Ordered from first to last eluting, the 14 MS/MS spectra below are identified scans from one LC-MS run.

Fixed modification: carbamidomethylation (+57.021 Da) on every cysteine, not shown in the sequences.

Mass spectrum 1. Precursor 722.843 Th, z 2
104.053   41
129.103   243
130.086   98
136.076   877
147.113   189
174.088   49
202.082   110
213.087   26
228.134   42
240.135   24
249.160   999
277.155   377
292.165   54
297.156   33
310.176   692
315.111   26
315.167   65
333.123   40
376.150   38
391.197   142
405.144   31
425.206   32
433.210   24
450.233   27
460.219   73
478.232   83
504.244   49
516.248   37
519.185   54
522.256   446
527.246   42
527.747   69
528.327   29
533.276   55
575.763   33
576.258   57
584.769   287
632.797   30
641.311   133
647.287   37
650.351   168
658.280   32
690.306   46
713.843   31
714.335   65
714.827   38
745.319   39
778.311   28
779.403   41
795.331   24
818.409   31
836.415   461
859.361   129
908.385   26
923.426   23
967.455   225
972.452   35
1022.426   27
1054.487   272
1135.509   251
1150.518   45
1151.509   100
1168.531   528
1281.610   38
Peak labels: 104.053 is immonium M, 129.103 is y1-H2O, 130.086 is y1-NH3, 136.076 is immonium Y, 147.113 is y1, 174.088 is internal NS-CO, 202.082 is internal NS, 213.087 is internal PD, 228.134 is internal LN, 249.160 is a2, 277.155 is b2, 292.165 is y2-H2O, 297.156 is internal LNS-H2O, 310.176 is y2, 315.111 is internal NSM-H2O, 315.167 is internal LNS, 333.123 is internal NSM, 376.150 is internal PDY, 391.197 is b3, 405.144 is internal SMGE, 425.206 is y3, 450.233 is a4, 460.219 is b4-H2O, 478.232 is b4, 504.244 is y4-H2O, 522.256 is y4, 527.747 is y9^2, 575.763 is y10-H2O^2, 576.258 is y10-NH3^2, 584.769 is y10^2, 632.797 is y11-NH3^2, 641.311 is y11^2, 650.351 is y5, 713.843 is p-H2O^2, 714.335 is p-NH3^2, 714.827 is p-NH3^2 isotope, 778.311 is b7-NH3, 795.331 is b7, 818.409 is y7-H2O, 836.415 is y7, 923.426 is b8, 967.455 is y8, 1054.487 is y9, 1135.509 is b10, 1150.518 is y10-H2O, 1151.509 is y10-NH3, 1168.531 is y10, 1281.610 is y11
Hits:
#1 YLNSMGEKPDYK, firm

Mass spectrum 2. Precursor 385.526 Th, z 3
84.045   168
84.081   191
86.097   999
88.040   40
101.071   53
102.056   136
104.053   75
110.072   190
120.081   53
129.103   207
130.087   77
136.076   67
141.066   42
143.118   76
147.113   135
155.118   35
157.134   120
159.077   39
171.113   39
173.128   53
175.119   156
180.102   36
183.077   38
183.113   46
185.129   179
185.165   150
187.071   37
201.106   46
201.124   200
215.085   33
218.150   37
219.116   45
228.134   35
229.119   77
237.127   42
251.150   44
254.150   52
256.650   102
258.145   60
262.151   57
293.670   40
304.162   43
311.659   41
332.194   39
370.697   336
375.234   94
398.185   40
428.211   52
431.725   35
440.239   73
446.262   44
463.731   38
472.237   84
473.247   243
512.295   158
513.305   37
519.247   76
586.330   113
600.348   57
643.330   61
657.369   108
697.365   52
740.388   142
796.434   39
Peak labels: 84.045 is immonium E-H2O, 86.097 is immonium L/I, 88.040 is immonium D, 102.056 is immonium E, 104.053 is immonium M, 110.072 is immonium H, 159.077 is internal AD-CO, 175.119 is y1, 187.071 is internal AD, 201.124 is a2, 229.119 is b2, 251.150 is internal HI, 256.650 is y4^2, 262.151 is y2, 370.697 is y6^2, 375.234 is y3, 428.211 is y7^2, 463.731 is y8^2, 512.295 is y4, 513.305 is y4 isotope, 519.247 is y9-H2O^2, 643.330 is y5, 740.388 is y6
Hits:
#1 VEADPMHISR, firm

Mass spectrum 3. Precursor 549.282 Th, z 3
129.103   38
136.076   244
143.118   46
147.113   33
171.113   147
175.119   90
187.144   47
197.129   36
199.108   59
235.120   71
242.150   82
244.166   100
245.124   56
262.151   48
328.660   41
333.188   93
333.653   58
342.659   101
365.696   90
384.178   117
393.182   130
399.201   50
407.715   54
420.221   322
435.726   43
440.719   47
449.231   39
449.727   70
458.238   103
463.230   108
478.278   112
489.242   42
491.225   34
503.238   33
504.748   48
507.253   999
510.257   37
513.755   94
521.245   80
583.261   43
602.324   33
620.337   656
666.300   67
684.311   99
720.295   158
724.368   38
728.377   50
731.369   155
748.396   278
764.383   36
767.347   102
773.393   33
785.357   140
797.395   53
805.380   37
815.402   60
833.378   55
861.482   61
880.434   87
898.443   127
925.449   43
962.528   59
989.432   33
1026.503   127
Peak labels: 136.076 is immonium Y, 171.113 is a2, 175.119 is y1, 199.108 is b2, 242.150 is a3, 245.124 is y2-NH3, 262.151 is y2, 333.188 is y3, 333.653 is b6-H2O^2, 342.659 is b6^2, 365.696 is y7-H2O^2, 393.182 is b7^2, 420.221 is y4, 440.719 is b8-H2O^2, 449.727 is b8^2, 489.242 is y5-H2O, 503.238 is b5-H2O, 504.748 is b9-H2O^2, 507.253 is y5, 513.755 is b9^2, 521.245 is b5, 583.261 is internal PANHY, 602.324 is y6-H2O, 620.337 is y6, 666.300 is b6-H2O, 684.311 is b6, 724.368 is y13^2, 731.369 is y7-NH3, 748.396 is y7, 764.383 is y14-NH3^2, 767.347 is b7-H2O, 785.357 is b7, 861.482 is y8, 880.434 is b8-H2O, 898.443 is b8, 962.528 is y9, 1026.503 is b9
Hits:
#1 TPANHYTLQLSSASR, firm

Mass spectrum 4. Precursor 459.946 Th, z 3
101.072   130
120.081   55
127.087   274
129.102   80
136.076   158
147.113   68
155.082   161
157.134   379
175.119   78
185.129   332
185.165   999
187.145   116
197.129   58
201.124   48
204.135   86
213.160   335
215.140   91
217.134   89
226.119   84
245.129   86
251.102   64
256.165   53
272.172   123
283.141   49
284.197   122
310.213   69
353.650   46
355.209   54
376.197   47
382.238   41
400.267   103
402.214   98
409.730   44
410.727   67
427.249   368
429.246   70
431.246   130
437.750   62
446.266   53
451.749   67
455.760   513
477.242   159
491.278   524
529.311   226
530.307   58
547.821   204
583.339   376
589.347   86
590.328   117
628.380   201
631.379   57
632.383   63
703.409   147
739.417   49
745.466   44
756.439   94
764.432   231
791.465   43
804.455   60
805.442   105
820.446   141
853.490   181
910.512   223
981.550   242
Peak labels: 101.072 is immonium Q, 127.087 is internal GP-CO, 155.082 is internal GP, 157.134 is internal IA-CO, 175.119 is y1, 185.129 is internal IA, 185.165 is a2, 213.160 is b2, 226.119 is internal PQ, 256.165 is internal ALA, 272.172 is y2, 283.141 is internal GPQ, 284.197 is b3, 400.267 is y3, 427.249 is y7^2, 455.760 is y8^2, 491.278 is y9^2, 529.311 is y4, 530.307 is y4 isotope, 547.821 is y10^2, 583.339 is y11^2, 628.380 is y5, 739.417 is y6-NH3, 756.439 is y6, 853.490 is y7, 910.512 is y8, 981.550 is y9
Hits:
#1 VIALAGPQVEKPR, firm

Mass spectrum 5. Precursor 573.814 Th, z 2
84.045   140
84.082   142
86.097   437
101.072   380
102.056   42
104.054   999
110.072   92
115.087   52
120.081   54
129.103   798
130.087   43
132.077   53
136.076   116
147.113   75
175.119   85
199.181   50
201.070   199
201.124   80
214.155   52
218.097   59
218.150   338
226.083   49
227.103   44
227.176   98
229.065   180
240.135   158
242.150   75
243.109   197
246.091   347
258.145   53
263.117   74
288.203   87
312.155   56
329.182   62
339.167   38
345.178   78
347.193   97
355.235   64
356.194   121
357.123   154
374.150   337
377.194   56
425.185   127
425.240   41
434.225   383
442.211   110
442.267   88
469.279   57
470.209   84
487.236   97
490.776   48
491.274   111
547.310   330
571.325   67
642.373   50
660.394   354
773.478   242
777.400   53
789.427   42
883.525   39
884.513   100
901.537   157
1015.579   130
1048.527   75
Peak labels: 84.045 is immonium E-H2O, 84.082 is immonium K-NH3, 86.097 is immonium L/I, 101.072 is immonium Q, 102.056 is immonium E, 104.054 is immonium M, 199.181 is internal LL-CO, 201.124 is y2-NH3, 214.155 is internal QL-CO, 218.097 is a2, 218.150 is y2, 227.176 is internal LL, 229.065 is b2-NH3, 240.135 is internal EK-H2O, 242.150 is internal QL, 243.109 is internal NQ, 246.091 is b2, 258.145 is internal EK, 329.182 is y3-H2O, 345.178 is internal SEK, 347.193 is y3, 355.235 is internal QLL, 356.194 is internal NQL, 357.123 is b3-NH3, 374.150 is b3, 434.225 is y4, 442.267 is y8-H2O^2, 469.279 is internal NQLL, 470.209 is b4-NH3, 487.236 is b4, 547.310 is y5, 660.394 is y6, 773.478 is y7, 883.525 is y8-H2O, 884.513 is y8-NH3, 901.537 is y8, 1015.579 is y9
Hits:
#1 MNQLLLSEKA, firm

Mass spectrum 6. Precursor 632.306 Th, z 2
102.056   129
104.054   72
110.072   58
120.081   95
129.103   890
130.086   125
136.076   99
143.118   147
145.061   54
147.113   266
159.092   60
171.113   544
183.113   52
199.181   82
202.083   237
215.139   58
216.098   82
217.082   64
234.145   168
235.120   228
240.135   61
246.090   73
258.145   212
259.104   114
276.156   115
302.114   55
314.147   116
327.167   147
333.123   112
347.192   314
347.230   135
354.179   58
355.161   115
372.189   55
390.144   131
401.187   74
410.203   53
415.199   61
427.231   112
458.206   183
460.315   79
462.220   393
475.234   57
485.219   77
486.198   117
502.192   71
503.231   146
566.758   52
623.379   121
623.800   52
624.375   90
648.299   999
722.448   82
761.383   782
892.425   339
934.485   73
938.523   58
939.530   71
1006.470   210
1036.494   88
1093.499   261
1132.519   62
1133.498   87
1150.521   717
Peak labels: 102.056 is immonium E, 104.054 is immonium M, 129.103 is y1-H2O, 130.086 is y1-NH3, 143.118 is a2, 145.061 is internal GS, 147.113 is y1, 159.092 is immonium W, 171.113 is b2, 202.083 is internal SN, 240.135 is b3-H2O, 246.090 is internal NM, 258.145 is b3, 259.104 is internal GSN, 276.156 is y2, 302.114 is internal WD, 333.123 is internal SNM, 347.192 is y3, 354.179 is b4-H2O, 355.161 is b4-NH3, 372.189 is b4, 390.144 is internal GSNM, 415.199 is internal IWD, 462.220 is y4, 475.234 is a5, 485.219 is b5-H2O, 486.198 is b5-NH3, 502.192 is internal WDAE, 503.231 is b5, 566.758 is y10-H2O^2, 648.299 is y5, 761.383 is y6, 892.425 is y7, 1006.470 is y8, 1093.499 is y9, 1132.519 is y10-H2O, 1133.498 is y10-NH3, 1150.521 is y10
Hits:
#1 IGSNMIWDAEK, firm

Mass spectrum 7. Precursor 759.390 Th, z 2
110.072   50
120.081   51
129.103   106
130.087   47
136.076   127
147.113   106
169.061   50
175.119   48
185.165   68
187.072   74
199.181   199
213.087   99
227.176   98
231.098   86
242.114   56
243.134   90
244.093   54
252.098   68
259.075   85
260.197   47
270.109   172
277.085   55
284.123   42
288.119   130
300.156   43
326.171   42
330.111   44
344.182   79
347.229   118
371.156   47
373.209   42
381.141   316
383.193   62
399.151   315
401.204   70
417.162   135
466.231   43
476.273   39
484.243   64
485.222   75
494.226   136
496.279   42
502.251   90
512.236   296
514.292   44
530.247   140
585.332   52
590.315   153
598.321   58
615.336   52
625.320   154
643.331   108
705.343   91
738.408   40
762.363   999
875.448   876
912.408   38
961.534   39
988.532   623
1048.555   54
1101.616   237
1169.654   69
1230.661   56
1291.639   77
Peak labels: 129.103 is y1-H2O, 130.087 is y1-NH3, 147.113 is y1, 169.061 is b2-H2O, 187.072 is b2, 199.181 is internal LL-CO, 213.087 is internal TE-H2O, 227.176 is internal LL, 231.098 is internal TE, 243.134 is internal EL, 244.093 is internal NE, 260.197 is y2, 270.109 is b3-H2O, 288.119 is b3, 326.171 is internal TEL-H2O, 344.182 is internal TEL, 347.229 is y3, 399.151 is b4-H2O, 401.204 is internal GTEL, 417.162 is b4, 476.273 is y4, 502.251 is a5, 512.236 is b5-H2O, 530.247 is b5, 590.315 is y5, 615.336 is a6, 625.320 is b6-H2O, 643.331 is b6, 705.343 is y6, 738.408 is b7-H2O, 762.363 is y7, 875.448 is y8, 988.532 is y9, 1101.616 is y10, 1230.661 is y11
Hits:
#1 EGTELLLGDNESLK, firm

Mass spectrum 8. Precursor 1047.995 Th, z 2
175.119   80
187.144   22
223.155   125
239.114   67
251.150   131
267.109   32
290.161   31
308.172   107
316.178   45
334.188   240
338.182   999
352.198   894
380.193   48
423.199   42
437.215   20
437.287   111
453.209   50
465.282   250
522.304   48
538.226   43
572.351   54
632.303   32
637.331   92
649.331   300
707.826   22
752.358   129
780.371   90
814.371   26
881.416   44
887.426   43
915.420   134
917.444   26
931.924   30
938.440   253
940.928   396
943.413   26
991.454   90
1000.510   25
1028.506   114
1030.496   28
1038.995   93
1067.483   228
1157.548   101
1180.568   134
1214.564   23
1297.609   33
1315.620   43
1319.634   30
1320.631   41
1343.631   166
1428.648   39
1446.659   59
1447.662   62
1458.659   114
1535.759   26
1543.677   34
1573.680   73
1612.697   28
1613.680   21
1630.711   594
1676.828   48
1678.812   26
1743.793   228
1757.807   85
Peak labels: 175.119 is y1, 187.144 is a2, 223.155 is internal HI-CO, 239.114 is internal TH, 251.150 is internal HI, 308.172 is internal HIG, 334.188 is b3-H2O, 338.182 is y2, 352.198 is b3, 423.199 is internal HIGD, 437.287 is a4, 453.209 is y3, 465.282 is b4, 522.304 is b5, 632.303 is y5-NH3, 637.331 is b6, 649.331 is y5, 752.358 is b7, 780.371 is y6, 881.416 is y7, 887.426 is a8, 915.420 is b8, 931.924 is y16-H2O^2, 938.440 is y8, 940.928 is y16^2, 991.454 is y17^2, 1000.510 is a9, 1028.506 is b9, 1038.995 is p-H2O^2, 1067.483 is y9, 1157.548 is b10, 1180.568 is y10, 1214.564 is b11, 1297.609 is b12-H2O, 1315.620 is b12, 1343.631 is y11, 1428.648 is b13-H2O, 1446.659 is b13, 1447.662 is b13 isotope, 1458.659 is y12, 1573.680 is y13, 1612.697 is y14-H2O, 1613.680 is y14-NH3, 1630.711 is y14, 1743.793 is y15, 1757.807 is b16
Hits:
#1 ITHIGDDYIEGTMPVDYR, firm

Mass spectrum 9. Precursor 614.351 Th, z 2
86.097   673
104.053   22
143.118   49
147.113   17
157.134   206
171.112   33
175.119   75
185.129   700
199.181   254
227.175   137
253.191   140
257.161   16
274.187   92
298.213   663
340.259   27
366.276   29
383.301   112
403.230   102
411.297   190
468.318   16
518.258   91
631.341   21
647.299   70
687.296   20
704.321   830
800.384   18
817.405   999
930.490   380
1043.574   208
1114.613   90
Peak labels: 86.097 is immonium L/I, 143.118 is internal LG-CO, 157.134 is a2, 171.112 is internal LG, 175.119 is y1, 185.129 is b2, 199.181 is internal LI-CO, 227.175 is internal LI, 257.161 is y2-NH3, 274.187 is y2, 298.213 is b3, 340.259 is internal LIL, 383.301 is a4, 403.230 is y3, 411.297 is b4, 518.258 is y4, 647.299 is y5, 687.296 is y6-NH3, 704.321 is y6, 800.384 is y7-NH3, 817.405 is y7, 930.490 is y8, 1043.574 is y9, 1114.613 is y10
Hits:
#1 IALILGEDEVR, firm

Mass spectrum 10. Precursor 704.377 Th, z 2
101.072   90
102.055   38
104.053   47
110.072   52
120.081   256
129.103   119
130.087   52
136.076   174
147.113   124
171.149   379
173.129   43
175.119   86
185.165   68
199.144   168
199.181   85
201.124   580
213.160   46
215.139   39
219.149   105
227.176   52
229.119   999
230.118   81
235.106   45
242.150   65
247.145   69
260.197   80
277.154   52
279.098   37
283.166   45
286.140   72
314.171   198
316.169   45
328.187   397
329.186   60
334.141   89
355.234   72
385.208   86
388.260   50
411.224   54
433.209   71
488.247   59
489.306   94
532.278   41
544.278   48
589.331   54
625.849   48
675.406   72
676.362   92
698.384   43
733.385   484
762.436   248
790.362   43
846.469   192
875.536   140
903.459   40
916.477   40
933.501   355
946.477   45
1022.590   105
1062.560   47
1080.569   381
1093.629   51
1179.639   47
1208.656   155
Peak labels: 120.081 is immonium F, 129.103 is y1-H2O, 130.087 is y1-NH3, 147.113 is y1, 185.165 is internal LV-CO, 201.124 is a2, 213.160 is internal LV, 215.139 is internal TL, 219.149 is internal VF-CO, 229.119 is b2, 230.118 is b2 isotope, 235.106 is internal FS, 247.145 is internal VF, 260.197 is y2, 328.187 is b3, 329.186 is internal NTL, 532.278 is y10-NH3^2, 544.278 is b5-H2O, 589.331 is y5, 676.362 is y6, 733.385 is y7, 846.469 is y8, 1062.560 is y10-H2O, 1080.569 is y10, 1179.639 is y11
Hits:
#1 DLVFSIGSNNTLK, firm

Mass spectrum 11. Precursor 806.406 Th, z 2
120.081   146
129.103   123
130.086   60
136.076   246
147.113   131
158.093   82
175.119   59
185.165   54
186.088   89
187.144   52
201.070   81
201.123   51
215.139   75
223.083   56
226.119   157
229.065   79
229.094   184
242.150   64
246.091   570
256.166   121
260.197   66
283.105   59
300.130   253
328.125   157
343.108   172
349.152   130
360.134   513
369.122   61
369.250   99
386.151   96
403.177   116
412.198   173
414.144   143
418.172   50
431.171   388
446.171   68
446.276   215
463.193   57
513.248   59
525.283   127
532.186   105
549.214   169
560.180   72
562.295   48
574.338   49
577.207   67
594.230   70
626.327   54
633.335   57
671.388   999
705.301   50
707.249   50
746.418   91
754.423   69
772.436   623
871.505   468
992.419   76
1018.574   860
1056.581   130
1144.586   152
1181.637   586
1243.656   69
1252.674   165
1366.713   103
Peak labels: 120.081 is immonium F, 129.103 is y1-H2O, 130.086 is y1-NH3, 136.076 is immonium Y, 147.113 is y1, 158.093 is internal NA-CO, 186.088 is internal NA, 201.123 is internal VT, 226.119 is internal PQ, 229.065 is b2-NH3, 229.094 is internal NN, 246.091 is b2, 260.197 is y2, 300.130 is internal NNA, 343.108 is b3-NH3, 349.152 is internal NAY, 360.134 is b3, 403.177 is a4, 412.198 is internal PQW, 414.144 is b4-NH3, 431.171 is b4, 446.276 is y3, 463.193 is internal NNAY, 513.248 is internal TPQW, 525.283 is internal PQWL, 574.338 is y4, 577.207 is b5-NH3, 594.230 is b5, 671.388 is y5, 754.423 is y6-H2O, 772.436 is y6, 871.505 is y7, 1018.574 is y8, 1181.637 is y9, 1252.674 is y10, 1366.713 is y11
Hits:
#1 MNNAYFVTPQWLK, firm

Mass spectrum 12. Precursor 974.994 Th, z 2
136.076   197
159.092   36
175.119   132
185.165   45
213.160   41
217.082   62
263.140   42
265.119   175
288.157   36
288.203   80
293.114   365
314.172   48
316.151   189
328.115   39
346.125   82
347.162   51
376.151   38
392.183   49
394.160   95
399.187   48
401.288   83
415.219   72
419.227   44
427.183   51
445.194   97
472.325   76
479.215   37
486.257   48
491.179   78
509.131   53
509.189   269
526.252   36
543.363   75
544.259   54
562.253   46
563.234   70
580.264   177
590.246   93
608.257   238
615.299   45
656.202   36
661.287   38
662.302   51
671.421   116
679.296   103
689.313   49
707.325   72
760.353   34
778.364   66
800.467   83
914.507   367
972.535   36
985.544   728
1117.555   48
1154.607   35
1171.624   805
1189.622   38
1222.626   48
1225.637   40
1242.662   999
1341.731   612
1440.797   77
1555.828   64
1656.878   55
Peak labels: 136.076 is immonium Y, 159.092 is immonium W, 175.119 is y1, 217.082 is internal TD, 265.119 is a2, 288.203 is y2, 293.114 is b2, 314.172 is internal DVV, 316.151 is internal TDV, 328.115 is internal ETD-H2O, 346.125 is internal ETD, 376.151 is b3-H2O, 394.160 is b3, 401.288 is y3, 415.219 is internal TDVV, 445.194 is internal ETDV, 472.325 is y4, 491.179 is b4-H2O, 509.189 is b4, 543.363 is y5, 580.264 is a5, 590.246 is b5-H2O, 608.257 is b5, 671.421 is y6, 689.313 is b6-H2O, 707.325 is b6, 760.353 is b7-H2O, 778.364 is b7, 800.467 is y7, 914.507 is y8, 985.544 is y9, 1154.607 is y10-NH3, 1171.624 is y10, 1225.637 is y11-NH3, 1242.662 is y11, 1341.731 is y12, 1440.797 is y13, 1555.828 is y14, 1656.878 is y15
Hits:
#1 YETDVVAWANEQAALLR, firm

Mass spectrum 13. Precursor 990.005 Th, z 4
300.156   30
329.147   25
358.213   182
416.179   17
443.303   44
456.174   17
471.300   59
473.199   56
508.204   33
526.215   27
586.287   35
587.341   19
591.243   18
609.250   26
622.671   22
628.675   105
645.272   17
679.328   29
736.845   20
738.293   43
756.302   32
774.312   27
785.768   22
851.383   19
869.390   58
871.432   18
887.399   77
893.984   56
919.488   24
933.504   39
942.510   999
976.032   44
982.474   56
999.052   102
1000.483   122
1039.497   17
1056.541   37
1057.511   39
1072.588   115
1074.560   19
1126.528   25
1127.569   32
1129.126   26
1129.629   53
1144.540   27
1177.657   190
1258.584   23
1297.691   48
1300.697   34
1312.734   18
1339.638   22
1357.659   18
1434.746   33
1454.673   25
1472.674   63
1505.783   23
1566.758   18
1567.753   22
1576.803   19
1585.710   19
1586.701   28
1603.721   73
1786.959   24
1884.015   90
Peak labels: 300.156 is internal ELG, 329.147 is internal NVD, 358.213 is internal PIF, 416.179 is internal SNVD, 471.300 is internal PIFI, 526.215 is b5-H2O, 628.675 is y19^3, 645.272 is b6, 756.302 is b7-H2O, 774.312 is b7, 869.390 is b8-H2O, 887.399 is b8, 893.984 is y18^2, 919.488 is y9, 933.504 is y19-H2O^2, 942.510 is y19^2, 982.474 is b9-H2O, 999.052 is y20^2, 1000.483 is b9, 1039.497 is b10-H2O, 1056.541 is y10, 1057.511 is b10, 1072.588 is y21^2, 1126.528 is b11-H2O, 1127.569 is y11, 1129.126 is y22^2, 1129.629 is y22^2 isotope, 1144.540 is b11, 1177.657 is y23^2, 1258.584 is b12, 1297.691 is y13, 1300.697 is y25^2, 1339.638 is b13-H2O, 1357.659 is b13, 1434.746 is y14, 1454.673 is b14-H2O, 1472.674 is b14, 1505.783 is y15, 1576.803 is y16, 1585.710 is b15-H2O, 1586.701 is b15-NH3, 1603.721 is b15, 1786.959 is y18, 1884.015 is y19
Hits:
#1 EPDTTTELLGSNVDMPIFIPPIAAHGLAHTTAELGTAR, firm

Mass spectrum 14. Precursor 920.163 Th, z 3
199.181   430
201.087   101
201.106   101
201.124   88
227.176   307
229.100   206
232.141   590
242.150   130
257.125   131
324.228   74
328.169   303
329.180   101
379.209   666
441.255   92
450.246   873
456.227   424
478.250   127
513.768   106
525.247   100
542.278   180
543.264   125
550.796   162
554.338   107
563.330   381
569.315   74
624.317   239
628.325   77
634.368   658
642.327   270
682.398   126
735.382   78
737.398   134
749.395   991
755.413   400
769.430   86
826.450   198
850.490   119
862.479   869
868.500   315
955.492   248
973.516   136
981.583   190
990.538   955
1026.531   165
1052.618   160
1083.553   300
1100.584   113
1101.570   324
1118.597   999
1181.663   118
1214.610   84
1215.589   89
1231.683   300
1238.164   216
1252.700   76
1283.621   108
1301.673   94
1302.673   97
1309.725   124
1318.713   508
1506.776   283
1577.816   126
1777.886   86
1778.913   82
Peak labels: 199.181 is a2, 201.087 is internal AE, 201.106 is internal PM-CO, 201.124 is internal SL, 227.176 is b2, 229.100 is internal PM, 232.141 is y2, 242.150 is internal LQ, 257.125 is internal QQ, 324.228 is b3, 328.169 is internal PMV, 329.180 is internal SLQ, 379.209 is y3, 441.255 is internal LPMV, 450.246 is y4, 456.227 is internal PMVQ, 543.264 is internal PMVQS, 550.796 is y10-H2O^2, 554.338 is b5, 563.330 is y5, 634.368 is y6, 642.327 is internal PMVQSV, 682.398 is b6, 749.395 is y7, 769.430 is b7, 850.490 is b8-H2O, 862.479 is y8, 868.500 is b8, 973.516 is y9-NH3, 981.583 is b9, 990.538 is y9, 1052.618 is b10, 1100.584 is y10-H2O, 1101.570 is y10-NH3, 1118.597 is y10, 1181.663 is b11, 1231.683 is y11, 1252.700 is b12, 1309.725 is b13, 1318.713 is y12, 1506.776 is y14, 1577.816 is y15, 1777.886 is y17, 1778.913 is y17 isotope
Hits:
#1 ILPMVQSVLAEAGMSLQQLDALAFGR, firm

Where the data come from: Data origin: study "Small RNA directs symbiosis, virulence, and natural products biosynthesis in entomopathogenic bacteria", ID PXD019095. The sample under study is from Photorhabdus laumondii. The enzyme used for digestion was trypsin. The experiment used Q Exactive as its mass spectrometer.